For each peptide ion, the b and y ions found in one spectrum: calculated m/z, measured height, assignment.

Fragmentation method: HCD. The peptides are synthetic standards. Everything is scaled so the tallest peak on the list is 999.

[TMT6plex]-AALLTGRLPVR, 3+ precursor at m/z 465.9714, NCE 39
175.119:999 (y1)
186.124:40 (y3++)
242.666:10 (y4++)
274.187:30 (y2)
301.207:150 (b1)
320.716:20 (y5++)
349.227:60 (y6++)
371.240:360 (y3)
372.244:629 (b2)
399.751:30 (y7++)
456.293:50 (y8++)
456.795:420 (b7++)
484.324:280 (y4)
485.328:899 (b3)
512.835:40 (y9++)
513.337:190 (b8++)
548.353:110 (y10++)
561.863:110 (b9++)
598.413:260 (b4)
611.398:140 (b10++)
697.447:10 (y6)
699.460:30 (b5)
756.482:40 (b6)
798.494:20 (y7)

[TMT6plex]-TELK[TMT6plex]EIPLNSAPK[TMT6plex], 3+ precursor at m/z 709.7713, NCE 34
237.168:20 (y2++)
316.202:70 (y4++)
331.218:50 (b1)
376.276:180 (y1)
460.260:130 (b2)
465.805:120 (b4++)
473.328:959 (y2)
478.292:10 (y7++)
530.326:999 (b5++)
544.366:120 (y3)
586.868:480 (b6++)
631.398:130 (y4)
635.395:80 (b7++)
691.937:100 (b8++)
745.441:160 (y5)
748.958:130 (b9++)
777.985:20 (y10++)
792.474:80 (b10++)
827.993:40 (b11++)
834.527:20 (y11++)
858.525:60 (y6)
876.519:20 (b12++)
899.048:20 (y12++)
930.602:70 (b4)
955.577:370 (y7)
1059.645:210 (b5)
1068.661:30 (y8)
1172.729:110 (b6)
1197.704:30 (y9)
1496.909:10 (b9)
1654.978:10 (b11)

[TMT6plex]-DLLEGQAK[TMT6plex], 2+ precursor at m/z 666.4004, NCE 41
345.197:999 (b1)
376.276:360 (y1)
447.313:300 (y2)
458.281:669 (b2)
571.365:420 (b3)
575.371:100 (y3)
632.393:480 (y4)
700.408:390 (b4)
757.429:160 (b5)
761.435:300 (y5)
874.520:210 (y6)
885.488:230 (b6)
956.525:110 (b7)
987.604:160 (y7)

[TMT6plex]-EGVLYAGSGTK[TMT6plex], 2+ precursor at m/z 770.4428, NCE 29
359.213:619 (b1)
376.276:340 (y1)
416.234:260 (b2)
477.323:110 (y2)
515.303:979 (b3)
534.345:310 (y3)
621.377:220 (y4)
628.387:999 (b4)
678.398:859 (y5)
749.435:919 (y6)
791.450:809 (b5)
862.487:559 (b6)
912.499:769 (y7)
919.509:160 (b7)
1006.541:140 (b8)
1025.583:609 (y8)
1063.562:70 (b9)
1124.651:70 (y9)
1164.610:120 (b10)
1181.673:390 (y10)

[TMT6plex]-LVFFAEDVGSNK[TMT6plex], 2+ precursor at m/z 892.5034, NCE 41
343.254:999 (b1)
376.276:210 (y1)
442.323:649 (b2)
490.319:120 (y2)
577.351:100 (y3)
589.391:350 (b3)
634.372:230 (y4)
733.441:180 (y5)
736.460:140 (b4)
807.497:70 (b5)
848.468:70 (y6)
936.539:40 (b6)
977.510:40 (y7)
1048.547:50 (y8)
1051.566:130 (b7)
1150.635:10 (b8)
1195.616:30 (y9)
1207.656:10 (b9)
1342.684:30 (y10)
1441.752:10 (y11)

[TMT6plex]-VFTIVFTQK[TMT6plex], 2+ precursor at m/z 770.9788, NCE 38
329.239:946 (b1)
376.276:999 (y1)
476.307:368 (b2)
504.334:263 (y2)
577.355:526 (b3)
605.382:315 (y3)
690.439:421 (b4)
752.450:526 (y4)
789.507:473 (b5)
851.519:421 (y5)
936.576:105 (b6)
1037.623:158 (b7)
1212.719:158 (y8)